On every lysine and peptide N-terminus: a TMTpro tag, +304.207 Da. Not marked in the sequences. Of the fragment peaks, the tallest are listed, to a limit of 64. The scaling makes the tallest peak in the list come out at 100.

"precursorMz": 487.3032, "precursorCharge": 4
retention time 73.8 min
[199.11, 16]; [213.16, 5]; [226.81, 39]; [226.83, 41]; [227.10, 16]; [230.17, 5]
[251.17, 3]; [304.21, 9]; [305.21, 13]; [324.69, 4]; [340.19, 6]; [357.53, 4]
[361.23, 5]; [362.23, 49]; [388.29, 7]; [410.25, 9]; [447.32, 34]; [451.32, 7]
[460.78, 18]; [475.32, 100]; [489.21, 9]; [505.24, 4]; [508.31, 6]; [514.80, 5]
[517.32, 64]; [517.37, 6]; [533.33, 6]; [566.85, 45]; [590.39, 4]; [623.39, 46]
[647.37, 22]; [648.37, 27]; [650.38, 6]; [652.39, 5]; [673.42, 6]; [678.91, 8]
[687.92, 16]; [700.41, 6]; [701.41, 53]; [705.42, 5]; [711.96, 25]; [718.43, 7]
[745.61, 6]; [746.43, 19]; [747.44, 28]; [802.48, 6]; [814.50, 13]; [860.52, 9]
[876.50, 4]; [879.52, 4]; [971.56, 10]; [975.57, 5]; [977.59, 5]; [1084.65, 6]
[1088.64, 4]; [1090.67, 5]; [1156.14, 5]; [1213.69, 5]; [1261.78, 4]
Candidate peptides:
1. GIPELVLTPDRK 99%
Calculated mass: 1945.1857 Da | Mass error: -1.1 ppm | Intensity explained: 61% | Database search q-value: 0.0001 | From protein: Acriflavin resistance protein (B9G79_12980, A0A1Z3NAF2) | Protein positions: 714-725 | Taxon: Bdellovibrio bacteriovorus | Observed mass: 1945.184 Da | Order not shown by the fragments: P9-D10
Ions assigned: 199.11: internal-TP | 213.16: internal-LV | 227.10: internal-PE | 304.21: y2++ | 305.21: tag ion | 340.19: internal-IPE | 362.23: b1+ | 410.25: y4++ | 447.32: a2+ | 451.32: y1+ | 460.78: y5++ | 475.32: b2+ | 508.31: y6-H2O++ | 517.32: y6++ | 566.85: y7++ | 590.39: y2-NH3+ | 623.39: y8++ | 673.42: a4+ | 678.91: y9-H2O++ | 687.92: y9++ | 701.41: b4+ | 705.42: y3-NH3+ | 802.48: y4-NH3+ | 814.50: b5+

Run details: In terms of species, the sample is from Bdellovibrio bacteriovorus HD100. Digestion: trypsin. MS instrument: Orbitrap Fusion Lumos.